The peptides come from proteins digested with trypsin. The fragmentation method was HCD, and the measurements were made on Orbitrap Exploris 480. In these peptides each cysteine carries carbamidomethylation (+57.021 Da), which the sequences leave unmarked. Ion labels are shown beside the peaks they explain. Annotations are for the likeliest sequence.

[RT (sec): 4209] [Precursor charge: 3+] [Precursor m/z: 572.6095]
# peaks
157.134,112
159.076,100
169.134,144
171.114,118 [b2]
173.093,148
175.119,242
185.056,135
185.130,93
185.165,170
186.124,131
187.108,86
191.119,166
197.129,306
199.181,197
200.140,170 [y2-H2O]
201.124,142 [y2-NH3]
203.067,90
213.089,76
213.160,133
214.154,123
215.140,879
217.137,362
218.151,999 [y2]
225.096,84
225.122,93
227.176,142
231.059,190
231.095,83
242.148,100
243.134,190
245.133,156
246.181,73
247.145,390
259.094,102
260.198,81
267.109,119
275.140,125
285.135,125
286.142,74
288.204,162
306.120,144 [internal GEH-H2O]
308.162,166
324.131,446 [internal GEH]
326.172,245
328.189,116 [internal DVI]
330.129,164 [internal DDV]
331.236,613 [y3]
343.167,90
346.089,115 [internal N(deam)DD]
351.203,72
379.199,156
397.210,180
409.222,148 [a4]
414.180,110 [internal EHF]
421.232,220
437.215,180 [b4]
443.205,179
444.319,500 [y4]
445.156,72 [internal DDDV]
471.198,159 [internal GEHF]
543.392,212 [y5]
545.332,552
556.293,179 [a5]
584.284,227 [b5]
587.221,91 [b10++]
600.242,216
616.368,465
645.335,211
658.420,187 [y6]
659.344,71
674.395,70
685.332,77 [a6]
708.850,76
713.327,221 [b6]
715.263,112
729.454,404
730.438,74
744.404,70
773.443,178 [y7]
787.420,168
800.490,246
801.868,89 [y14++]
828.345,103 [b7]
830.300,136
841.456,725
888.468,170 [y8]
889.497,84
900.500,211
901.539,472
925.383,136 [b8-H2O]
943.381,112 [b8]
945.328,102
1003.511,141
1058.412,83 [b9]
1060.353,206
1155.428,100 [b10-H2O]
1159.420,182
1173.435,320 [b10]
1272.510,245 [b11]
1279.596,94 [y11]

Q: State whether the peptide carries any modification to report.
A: Yes. Mods: deamidation on N7.

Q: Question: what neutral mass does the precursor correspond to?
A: 1714.807 Da, i.e. (m/z − 1.00728) × 3.

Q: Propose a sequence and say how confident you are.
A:
* LGEHFEN(deam)DDDVIIAK (confidence 0.99)